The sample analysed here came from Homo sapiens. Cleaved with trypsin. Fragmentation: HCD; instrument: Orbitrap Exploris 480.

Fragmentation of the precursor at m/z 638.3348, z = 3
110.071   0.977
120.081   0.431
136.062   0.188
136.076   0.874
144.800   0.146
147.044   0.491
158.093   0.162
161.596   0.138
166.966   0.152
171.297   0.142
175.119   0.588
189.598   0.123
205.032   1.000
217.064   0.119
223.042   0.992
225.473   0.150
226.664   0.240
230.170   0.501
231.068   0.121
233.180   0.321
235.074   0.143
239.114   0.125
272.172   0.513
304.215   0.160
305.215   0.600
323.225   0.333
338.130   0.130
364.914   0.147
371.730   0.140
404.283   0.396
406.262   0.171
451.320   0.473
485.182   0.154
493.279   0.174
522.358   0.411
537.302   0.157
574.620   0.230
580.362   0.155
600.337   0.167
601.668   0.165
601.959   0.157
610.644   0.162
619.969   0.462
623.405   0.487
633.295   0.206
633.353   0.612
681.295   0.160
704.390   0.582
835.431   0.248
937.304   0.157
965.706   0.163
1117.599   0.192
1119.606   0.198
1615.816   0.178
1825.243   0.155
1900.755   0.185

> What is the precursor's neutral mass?
1911.983 Da, which is the difference m/z − 1.00728 multiplied by 3.

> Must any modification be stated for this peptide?
Yes. To be listed: a TMTpro tag on the N-terminus, oxidation on M7 and a TMTpro tag on K12.

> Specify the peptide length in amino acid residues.
Residues: 12.

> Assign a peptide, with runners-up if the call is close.
[TMTpro]-VNDAMNM[Oxidation]GHTAK[TMTpro] (0.95)

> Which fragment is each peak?
110.071 -> immonium H; 305.215 -> tag ion; 371.730 -> y4-H2O²⁺; 404.283 -> b1; 451.320 -> y1; 522.358 -> y2; 623.405 -> y3; 633.353 -> b3; 704.390 -> b4; 835.431 -> b5

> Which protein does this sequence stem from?
Ubiquinone biosynthesis protein COQ9, mitochondrial (COQ9, O75208), residues 277 to 288.